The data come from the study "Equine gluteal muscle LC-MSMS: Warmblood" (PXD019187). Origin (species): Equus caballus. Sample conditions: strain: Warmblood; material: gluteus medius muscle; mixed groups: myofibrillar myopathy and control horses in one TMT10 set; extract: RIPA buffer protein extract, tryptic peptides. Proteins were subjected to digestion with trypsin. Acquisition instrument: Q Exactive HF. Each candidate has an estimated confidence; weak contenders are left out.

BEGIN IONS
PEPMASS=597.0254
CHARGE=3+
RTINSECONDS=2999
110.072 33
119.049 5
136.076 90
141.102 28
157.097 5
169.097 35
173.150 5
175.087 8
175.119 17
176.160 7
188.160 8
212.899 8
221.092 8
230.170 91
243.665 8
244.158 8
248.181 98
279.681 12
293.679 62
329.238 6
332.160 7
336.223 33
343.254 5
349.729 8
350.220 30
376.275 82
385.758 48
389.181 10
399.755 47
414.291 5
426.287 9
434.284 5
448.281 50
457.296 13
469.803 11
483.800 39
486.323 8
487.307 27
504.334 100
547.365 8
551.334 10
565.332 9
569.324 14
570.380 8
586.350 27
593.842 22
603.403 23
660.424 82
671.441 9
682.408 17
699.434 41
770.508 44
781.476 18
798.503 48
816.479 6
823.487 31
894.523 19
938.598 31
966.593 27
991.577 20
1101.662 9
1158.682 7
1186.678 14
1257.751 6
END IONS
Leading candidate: [TMT6plex]-RAELVPAYGVQK[TMT6plex] - 99%
Monoisotopic mass: 1788.0663 Da
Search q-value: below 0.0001
Species: Equus caballus
Observed mass: 1788.054 Da
Fragment matches:
- 136.076: immonium Y
- 141.102: int. PA-CO
- 157.097: int. GV
- 169.097: int. PA
- 221.092: int. YG
- 230.170: tag ion
- 244.158: y2-NH3(2+)
- 293.679: b3(2+)
- 332.160: int. PAY
- 350.220: b4(2+)
- 376.275: y1
- 389.181: int. PAYG
- 399.755: b5(2+)
- 448.281: b6(2+)
- 483.800: b7(2+)
- 486.323: y2-H2O
- 487.307: y2-NH3
- 504.334: y2
- 565.332: b8(2+)
- 569.324: b3-NH3
- 586.350: b3
- 593.842: b9(2+)
- 603.403: y3
- 660.424: y4
- 671.441: a4
- 682.408: b4-NH3
- 699.434: b4
- 770.508: a5
- 781.476: b5-NH3
- 798.503: b5
- 823.487: y5
- 894.523: y6
- 938.598: a7
- 966.593: b7
- 991.577: y7
- 1158.682: a9
- 1186.678: b9